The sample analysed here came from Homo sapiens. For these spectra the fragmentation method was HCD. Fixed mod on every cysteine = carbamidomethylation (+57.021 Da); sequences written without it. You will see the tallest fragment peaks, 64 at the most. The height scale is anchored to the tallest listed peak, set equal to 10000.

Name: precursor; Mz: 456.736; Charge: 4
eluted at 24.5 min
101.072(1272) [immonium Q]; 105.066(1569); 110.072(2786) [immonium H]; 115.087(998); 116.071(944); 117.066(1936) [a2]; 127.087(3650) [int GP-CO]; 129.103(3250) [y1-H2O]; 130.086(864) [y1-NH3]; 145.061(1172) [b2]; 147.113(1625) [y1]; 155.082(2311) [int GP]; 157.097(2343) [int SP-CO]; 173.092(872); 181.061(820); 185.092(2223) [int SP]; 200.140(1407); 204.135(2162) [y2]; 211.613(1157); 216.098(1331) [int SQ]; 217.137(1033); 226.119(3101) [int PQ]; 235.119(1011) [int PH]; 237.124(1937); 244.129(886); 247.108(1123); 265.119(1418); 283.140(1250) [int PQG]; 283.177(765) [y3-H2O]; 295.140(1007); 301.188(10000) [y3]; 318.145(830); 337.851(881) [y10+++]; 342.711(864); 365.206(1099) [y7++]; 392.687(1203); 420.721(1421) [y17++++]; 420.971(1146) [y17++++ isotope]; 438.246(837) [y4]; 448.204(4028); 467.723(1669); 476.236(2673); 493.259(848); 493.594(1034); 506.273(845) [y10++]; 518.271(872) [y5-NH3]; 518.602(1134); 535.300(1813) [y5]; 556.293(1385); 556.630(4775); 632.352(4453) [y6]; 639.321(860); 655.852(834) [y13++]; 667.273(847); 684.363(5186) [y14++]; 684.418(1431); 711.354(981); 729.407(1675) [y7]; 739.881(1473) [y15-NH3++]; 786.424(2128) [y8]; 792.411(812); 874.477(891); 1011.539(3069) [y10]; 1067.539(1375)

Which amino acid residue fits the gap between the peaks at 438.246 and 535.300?
A difference of 97.054 is observed; it matches proline (P), residue mass 97.053.

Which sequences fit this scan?
GSPSQGGNKPQGPPPHPGK
Confidence: 0.99